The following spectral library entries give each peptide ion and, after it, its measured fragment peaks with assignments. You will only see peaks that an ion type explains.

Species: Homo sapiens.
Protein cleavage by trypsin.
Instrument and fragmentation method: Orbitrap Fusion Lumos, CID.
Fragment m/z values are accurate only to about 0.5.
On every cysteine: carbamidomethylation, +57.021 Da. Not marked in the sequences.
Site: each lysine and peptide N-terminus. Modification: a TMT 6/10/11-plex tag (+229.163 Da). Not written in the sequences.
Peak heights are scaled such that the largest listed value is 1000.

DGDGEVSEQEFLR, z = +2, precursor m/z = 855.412
288.25;36 (y2)
345.18;110 (b1)
435.23;80 (y3)
517.23;546 (b3)
518.12;49 (b3 iso1)
674.53;302 (y12-H2O(2+) or y5-H2O)
692.37;262 (y5)
703.26;199 (b5)
774.38;1000 (a6)
802.38;160 (b6)
821.38;87 (y6)
846.46;347 (p-H2O(2+))
889.40;101 (b7)
908.57;115 (y7)
1000.45;40 (b8-H2O)
1007.54;165 (y8)
1018.65;198 (b8)
1146.69;70 (b9)
1193.61;760 (y10)
1194.65;112 (y10 iso1)
1275.66;161 (b10)
1365.69;165 (y12)
1366.77;35 (y12 iso1)
1422.61;104 (b11)
1535.72;92 (b12)
How sure: firm, 99%

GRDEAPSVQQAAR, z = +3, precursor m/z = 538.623
175.02;151 (y1)
279.73;417 (b3(2+))
344.25;627 (b4(2+))
379.73;375 (b5(2+))
428.60;414 (y8(2+) or b6(2+))
445.37;138 (y4)
471.84;199 (b7(2+))
512.42;156 (b8-H2O(2+))
521.25;573 (b8(2+))
528.58;174 (y10(2+))
532.86;1000 (p-H2O(3+))
556.19;72 (y5-NH3)
573.19;181 (y5)
585.31;338 (b9(2+))
649.35;471 (b10(2+))
672.32;159 (y6)
675.95;68 (b11-H2O(2+))
684.96;581 (b11(2+))
687.42;65 (b4)
720.34;468 (b12(2+))
758.43;80 (b5)
759.35;111 (y7)
856.58;363 (y8)
857.48;102 (y8 iso1)
927.40;252 (y9)
1056.57;86 (y10)
How sure: firm, 99%

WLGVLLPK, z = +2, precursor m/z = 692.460
376.16;81 (y1)
377.22;11 (y1 iso1)
388.34;70 (a1)
416.20;238 (b1)
473.30;1000 (y2)
474.34;91 (y2 iso1)
501.33;46 (a2)
529.32;214 (b2)
530.41;29 (b2 iso1)
568.24;26 (b3-H2O)
586.31;380 (b3 or y3)
657.33;104 (a4)
683.57;84 (p-H2O(2+))
685.39;163 (b4)
699.46;91 (y4)
700.34;13 (y4 iso1)
798.46;499 (y5 or b5)
855.58;295 (y6)
856.60;51 (y6 iso1)
911.59;526 (b6)
912.61;85 (b6 iso1)
968.78;258 (y7)
How sure: firm, 99%

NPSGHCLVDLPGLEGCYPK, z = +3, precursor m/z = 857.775
441.83;71 (b6(2+))
473.30;516 (y2)
474.37;161 (y2 iso1)
498.18;158 (b7(2+))
547.85;285 (b8(2+))
605.45;1000 (b9(2+))
625.75;379 (y9(2+))
662.15;363 (b10(2+))
681.95;61 (y10(2+))
795.50;116 (b13(2+))
796.32;300 (y4)
845.43;86 (y13(2+))
888.59;110 (b15(2+))
968.47;68 (b16(2+))
982.54;272 (y6)
983.50;65 (y6 iso1)
995.66;61 (b7)
1050.35;203 (b17(2+))
1152.65;60 (y8)
1249.66;232 (y9)
1322.80;174 (b10)
1323.75;118 (b10 iso1)
How sure: firm, 99%

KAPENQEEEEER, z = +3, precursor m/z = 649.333
294.33;53 (b1(2+))
304.22;261 (y2)
329.70;100 (b2(2+))
433.22;71 (y3)
442.90;183 (b4(2+))
544.17;32 (y4-H2O)
562.24;106 (y4)
563.80;199 (b6(2+))
587.42;95 (b1)
619.46;138 (b7-H2O(2+))
628.40;470 (b7(2+))
640.37;198 (b2-H2O)
643.48;121 (p-H2O(3+))
658.38;50 (b2)
691.25;85 (y5)
692.19;33 (y5 iso1)
693.05;427 (b8(2+))
757.61;476 (b9(2+))
812.95;71 (b10-H2O(2+))
820.34;46 (y6)
822.07;1000 (b10(2+))
886.72;492 (b11(2+))
1062.45;78 (y8)
1288.65;68 (y10)
1289.46;30 (y10 iso1)
How sure: firm, 99%

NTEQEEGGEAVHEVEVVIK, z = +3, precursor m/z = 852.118
376.24;218 (y1)
377.28;61 (y1 iso1)
489.36;254 (y2)
490.28;68 (y2 iso1)
546.28;63 (a3)
588.40;303 (y3)
589.37;69 (y3 iso1)
602.28;61 (b9(2+))
637.91;77 (b10(2+))
687.54;319 (y4 or b11(2+))
702.37;73 (b4)
756.21;391 (b12(2+))
811.53;72 (b13-H2O(2+))
816.40;278 (y5)
817.47;179 (y5 iso1)
820.82;1000 (b13(2+))
870.25;250 (b14(2+))
915.53;213 (y6)
934.56;333 (b15(2+))
960.42;110 (b6)
984.41;494 (b16(2+))
1033.32;78 (b17(2+))
1044.65;177 (y7)
1045.79;120 (y7 iso1)
1090.39;129 (b18(2+))
1181.64;74 (y8)
1203.56;66 (b9)
1373.61;173 (b11)
How sure: firm, 99%